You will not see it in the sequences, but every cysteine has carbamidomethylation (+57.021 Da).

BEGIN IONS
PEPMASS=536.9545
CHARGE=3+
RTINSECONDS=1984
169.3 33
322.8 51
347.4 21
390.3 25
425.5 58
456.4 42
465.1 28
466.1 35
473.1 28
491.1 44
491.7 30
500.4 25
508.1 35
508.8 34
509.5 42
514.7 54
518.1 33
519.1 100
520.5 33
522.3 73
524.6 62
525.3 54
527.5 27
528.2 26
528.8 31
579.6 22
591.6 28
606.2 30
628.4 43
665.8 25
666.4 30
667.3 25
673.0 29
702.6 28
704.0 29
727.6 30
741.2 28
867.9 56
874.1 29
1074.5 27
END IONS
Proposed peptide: TGVFTGAYAINPVNGK
ID confidence: 0.60
Also possible: none
Fragment annotation:
390.3 → b8-H2O++
491.1 → b10++
628.4 → y6+
741.2 → y7+

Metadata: The biological material was derived from Trichococcus patagoniensis. Recorded for this sample: strain: DSM 18806T; material: cells; treatment: growth at 30 °C; extract: French press lysate, in-gel tryptic digest; fraction: gel slice a. Cleaved with trypsin. Run on LTQ Orbitrap, fragmented with CID. Fragment masses are of low resolution, good to about 0.5 m/z.